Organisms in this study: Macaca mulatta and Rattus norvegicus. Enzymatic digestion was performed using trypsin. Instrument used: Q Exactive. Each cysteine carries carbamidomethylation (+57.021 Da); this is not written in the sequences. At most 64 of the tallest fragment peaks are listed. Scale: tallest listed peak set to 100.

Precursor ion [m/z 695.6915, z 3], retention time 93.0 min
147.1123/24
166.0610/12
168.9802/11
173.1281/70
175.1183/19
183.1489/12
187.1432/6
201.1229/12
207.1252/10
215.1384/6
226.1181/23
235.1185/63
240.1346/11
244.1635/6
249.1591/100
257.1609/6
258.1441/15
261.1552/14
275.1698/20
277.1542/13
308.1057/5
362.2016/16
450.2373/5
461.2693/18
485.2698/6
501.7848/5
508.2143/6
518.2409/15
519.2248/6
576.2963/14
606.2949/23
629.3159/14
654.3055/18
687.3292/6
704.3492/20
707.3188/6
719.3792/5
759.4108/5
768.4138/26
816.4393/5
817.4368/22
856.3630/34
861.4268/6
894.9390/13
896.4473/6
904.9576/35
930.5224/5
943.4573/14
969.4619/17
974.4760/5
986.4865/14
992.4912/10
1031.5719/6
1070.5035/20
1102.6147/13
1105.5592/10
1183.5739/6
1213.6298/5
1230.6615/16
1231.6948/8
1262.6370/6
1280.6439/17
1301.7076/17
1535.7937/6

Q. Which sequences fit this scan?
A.
1. LYSGEPHAQATLLQDSVQK | 99%

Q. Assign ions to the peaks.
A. 147.1123 = y1 | 275.1698 = y2 | 461.2693 = y4 | 576.2963 = y5 | 704.3492 = y6 | 817.4368 = y7 | 930.5224 = y8 | 1031.5719 = y9 | 1102.6147 = y10 | 1230.6615 = y11 | 1301.7076 = y12 | 1535.7937 = y14 | 768.4138 = y14 2+ | 904.9576 = y17 2+ | 986.4865 = y18 2+ | 277.1542 = b2 | 257.1609 = y2-H2O | 258.1441 = y2-NH3 | 687.3292 = y6-NH3 | 1213.6298 = y11-NH3 | 759.4108 = y14-H2O 2+ | 896.4473 = y17-NH3 2+ | 249.1591 = a2 | 187.1432 = int TL-CO | 207.1252 = int PH-CO | 215.1384 = int TL | 235.1185 = int PH | 606.2949 = int PHAQAT

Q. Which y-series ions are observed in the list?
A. y1, y2, y4, y5, y6, y7, y8, y9, y10, y11, y12, y14, y17 and y18.

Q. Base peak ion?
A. The peak at m/z 249.1591 is assigned to a2, which represents the first 2 residues (LY), charge 1+, minus CO.

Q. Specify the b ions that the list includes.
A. b2.

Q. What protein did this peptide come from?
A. NAC alpha domain containing (NACAD, A0A1D5RG26, Macaca mulatta), residues 403 to 421.